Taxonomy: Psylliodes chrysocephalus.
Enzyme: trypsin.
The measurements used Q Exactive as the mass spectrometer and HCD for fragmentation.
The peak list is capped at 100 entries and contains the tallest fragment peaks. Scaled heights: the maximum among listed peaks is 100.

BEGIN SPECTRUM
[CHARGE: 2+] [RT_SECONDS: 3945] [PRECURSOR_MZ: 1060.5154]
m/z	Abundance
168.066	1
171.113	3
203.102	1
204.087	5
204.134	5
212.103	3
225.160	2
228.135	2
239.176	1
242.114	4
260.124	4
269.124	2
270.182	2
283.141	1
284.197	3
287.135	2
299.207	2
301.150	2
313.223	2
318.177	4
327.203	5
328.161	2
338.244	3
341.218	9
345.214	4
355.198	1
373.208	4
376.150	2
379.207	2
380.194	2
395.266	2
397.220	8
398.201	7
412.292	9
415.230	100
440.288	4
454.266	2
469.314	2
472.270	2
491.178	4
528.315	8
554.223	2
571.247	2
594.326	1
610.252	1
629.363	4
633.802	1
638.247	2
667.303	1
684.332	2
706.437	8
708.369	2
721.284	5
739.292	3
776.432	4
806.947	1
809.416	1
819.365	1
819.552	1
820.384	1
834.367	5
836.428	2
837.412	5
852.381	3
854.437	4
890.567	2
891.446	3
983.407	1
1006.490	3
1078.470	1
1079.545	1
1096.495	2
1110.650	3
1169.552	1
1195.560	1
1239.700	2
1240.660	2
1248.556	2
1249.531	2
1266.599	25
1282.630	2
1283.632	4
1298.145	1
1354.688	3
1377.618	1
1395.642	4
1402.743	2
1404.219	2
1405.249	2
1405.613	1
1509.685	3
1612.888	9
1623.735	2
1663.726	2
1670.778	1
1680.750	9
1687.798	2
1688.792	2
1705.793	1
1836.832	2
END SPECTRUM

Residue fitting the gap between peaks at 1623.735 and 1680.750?
A residue mass of 57.021, that of glycine (G), matches the observed gap of 57.015.

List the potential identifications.
- GLLGVGNNEPYDDFTIPNGK: 99%

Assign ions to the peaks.
mz,ion
204.134,y(2)
318.177,y(3)
415.230,y(4)
528.315,y(5)
629.363,y(6)
776.432,y(7)
1006.490,y(9)
1169.552,y(10)
1266.599,y(11)
633.802,y(11)^2
1395.642,y(12)
1509.685,y(13)
1623.735,y(14)
1680.750,y(15)
1836.832,y(17)
171.113,b(2)
284.197,b(3)
341.218,b(4)
440.288,b(5)
854.437,b(9)
1705.793,b(16)
301.150,y(3)-NH3
397.220,y(4)-H2O
398.201,y(4)-NH3
1663.726,y(15)-NH3
594.326,b(7)-NH3
708.369,b(8)-NH3
836.428,b(9)-H2O
837.412,b(9)-NH3
1687.798,b(16)-H2O
1688.792,b(16)-NH3
313.223,a(4)
412.292,a(5)
212.103,internal PN
269.124,internal PNG
270.182,internal LGV
327.203,internal LGVG
328.161,internal GVGN
376.150,internal PYD
491.178,internal PYDD
638.247,internal PYDDF
739.292,internal PYDDFT

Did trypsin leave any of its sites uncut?
It has none.